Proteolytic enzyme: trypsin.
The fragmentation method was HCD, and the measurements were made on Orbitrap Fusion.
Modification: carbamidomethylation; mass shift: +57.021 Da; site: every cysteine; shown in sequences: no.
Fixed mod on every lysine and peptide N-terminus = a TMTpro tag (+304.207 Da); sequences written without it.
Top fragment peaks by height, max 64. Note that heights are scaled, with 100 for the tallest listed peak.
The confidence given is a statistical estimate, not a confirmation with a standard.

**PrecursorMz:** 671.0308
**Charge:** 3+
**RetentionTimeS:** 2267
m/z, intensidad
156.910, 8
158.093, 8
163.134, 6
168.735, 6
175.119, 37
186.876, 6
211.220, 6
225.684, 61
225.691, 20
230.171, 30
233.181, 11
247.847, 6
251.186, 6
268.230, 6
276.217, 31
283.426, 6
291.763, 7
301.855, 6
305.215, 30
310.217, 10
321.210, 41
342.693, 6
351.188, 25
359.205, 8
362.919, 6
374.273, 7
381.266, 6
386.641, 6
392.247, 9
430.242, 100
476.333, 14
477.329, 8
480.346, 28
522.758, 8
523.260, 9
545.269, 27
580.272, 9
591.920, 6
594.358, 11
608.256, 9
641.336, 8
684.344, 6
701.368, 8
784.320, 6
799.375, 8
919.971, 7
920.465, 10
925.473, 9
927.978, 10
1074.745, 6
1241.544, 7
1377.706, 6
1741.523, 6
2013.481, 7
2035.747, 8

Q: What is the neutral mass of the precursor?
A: Take the m/z, subtract 1.00728, multiply what remains by 3, and you get 2010.071 Da.

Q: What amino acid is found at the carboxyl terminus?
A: R, that is, arginine.

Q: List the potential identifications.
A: KDDEVDRDAPSR, 0.99

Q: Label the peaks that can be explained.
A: [(175.119, "y1"), (359.205, "y3"), (430.242, "y4"), (545.269, "y5"), (701.368, "y6"), (351.188, "y6++"), (522.758, "y9++"), (580.272, "y10++"), (158.093, "y1-NH3"), (684.344, "y6-NH3"), (799.375, "y7-NH3"), (305.215, "cleaved tag"), (523.260, "y9++ isotope")]

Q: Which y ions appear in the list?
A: y1, y3, y4, y5, y6, y9 and y10.